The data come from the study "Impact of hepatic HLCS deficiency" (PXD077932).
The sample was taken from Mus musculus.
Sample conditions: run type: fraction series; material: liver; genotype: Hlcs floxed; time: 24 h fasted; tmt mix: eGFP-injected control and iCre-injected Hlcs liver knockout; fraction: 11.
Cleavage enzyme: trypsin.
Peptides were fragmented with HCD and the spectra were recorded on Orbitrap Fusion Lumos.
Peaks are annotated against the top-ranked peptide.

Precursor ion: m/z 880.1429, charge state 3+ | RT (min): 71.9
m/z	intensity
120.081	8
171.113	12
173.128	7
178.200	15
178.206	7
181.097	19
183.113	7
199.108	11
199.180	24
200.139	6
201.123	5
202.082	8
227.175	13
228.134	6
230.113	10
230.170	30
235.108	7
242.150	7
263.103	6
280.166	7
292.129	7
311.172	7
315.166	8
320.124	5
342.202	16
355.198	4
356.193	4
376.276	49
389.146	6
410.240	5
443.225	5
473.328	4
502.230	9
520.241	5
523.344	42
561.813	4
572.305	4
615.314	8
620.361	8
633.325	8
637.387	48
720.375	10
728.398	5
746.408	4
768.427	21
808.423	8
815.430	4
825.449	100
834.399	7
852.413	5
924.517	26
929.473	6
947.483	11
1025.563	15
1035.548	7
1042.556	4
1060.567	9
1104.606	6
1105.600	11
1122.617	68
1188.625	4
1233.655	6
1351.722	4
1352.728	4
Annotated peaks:
mz,ion
825.45,y5
1122.62,y8
376.28,y1
637.39,y3
523.34,y2
230.17,cleaved tag
924.52,y6
199.18,a2
768.43,y4
181.10,internal PT-18
342.20,b3
1025.56,y7
227.18,b2
171.11,internal PT-28
1105.60,y8-17
199.11,internal PT
947.48,b9
230.11,internal TQ
1060.57,b10
620.36,y3-17
315.17,internal LSN
615.31,b6-18
202.08,internal SN
120.08,immonium F
633.33,b6
808.42,y5-17
292.13,internal FGS
183.11,internal SL-18
173.13,internal SL-28
235.11,internal DF-28
242.15,internal LQ
228.13,internal NL
200.14,internal NL-28
1104.61,y8-18
1233.66,y9-17
929.47,b9-18
263.10,internal DF
320.12,internal DFG
201.12,internal SL
443.23,internal SNLQ
728.40,b7-18
355.20,internal PTVG
356.19,internal NLQ
746.41,b7
815.43,b8-18
561.81,y8^2
1352.73,y10 13C
1351.72,y10
1188.63,b11
1042.56,b10-18
Possible peptides: {"LLDFGSLSNLQVTQPTVGMNFK(tmt)": "firm, 99%"}
Mods: a TMT 6/10/11-plex tag on K22; Chemical formula: C116[13C]4H193N28[15N]O35S; Intensity explained: 88%; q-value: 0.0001; Taxon: Mus musculus; Precursor neutral mass: 2637.407 Da; Residues whose order the peaks leave open: F4-S6, S8-N9, T13-Q14